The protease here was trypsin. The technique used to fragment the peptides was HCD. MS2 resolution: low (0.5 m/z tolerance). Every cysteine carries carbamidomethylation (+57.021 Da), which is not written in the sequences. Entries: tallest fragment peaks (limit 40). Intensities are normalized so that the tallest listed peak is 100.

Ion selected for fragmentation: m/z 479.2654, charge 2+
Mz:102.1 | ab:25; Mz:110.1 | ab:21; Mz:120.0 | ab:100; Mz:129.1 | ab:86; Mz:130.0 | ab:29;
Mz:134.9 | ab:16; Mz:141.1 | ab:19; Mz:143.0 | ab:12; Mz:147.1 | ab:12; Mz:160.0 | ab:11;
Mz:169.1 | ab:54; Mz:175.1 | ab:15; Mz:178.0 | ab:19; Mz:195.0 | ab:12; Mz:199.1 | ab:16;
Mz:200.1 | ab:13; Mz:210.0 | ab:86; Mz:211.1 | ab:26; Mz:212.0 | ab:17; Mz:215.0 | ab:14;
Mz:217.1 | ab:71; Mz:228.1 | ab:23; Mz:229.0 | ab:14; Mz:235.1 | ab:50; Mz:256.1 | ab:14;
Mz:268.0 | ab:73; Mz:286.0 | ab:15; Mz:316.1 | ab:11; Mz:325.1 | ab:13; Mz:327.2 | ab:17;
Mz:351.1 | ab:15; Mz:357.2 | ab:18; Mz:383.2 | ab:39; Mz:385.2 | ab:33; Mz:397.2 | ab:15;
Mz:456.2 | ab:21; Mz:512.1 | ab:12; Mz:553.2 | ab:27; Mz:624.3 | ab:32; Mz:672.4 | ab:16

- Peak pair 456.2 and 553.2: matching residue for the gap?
  The gap amounts to 97.0; the matching residue is proline (P) at residue mass 97.1.

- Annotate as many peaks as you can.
  y1-H2O at 102.1, y1 at 120.0, y2-H2O at 217.1, b2 at 228.1, y2 at 235.1, y3-H2O at 316.1, b3 at 327.2, b4 at 456.2, b5 at 553.2, b6 at 624.3

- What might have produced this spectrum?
  1. VKVEPAVDT [confident]

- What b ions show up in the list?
  b2, b3, b4, b5 and b6.

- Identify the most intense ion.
  The signal at m/z 120.0 is annotated y1: the last residue (T), charge 1+.

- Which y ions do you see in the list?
  y1 and y2.

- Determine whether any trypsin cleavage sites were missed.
  Missed cleavage count: 1; located after K2.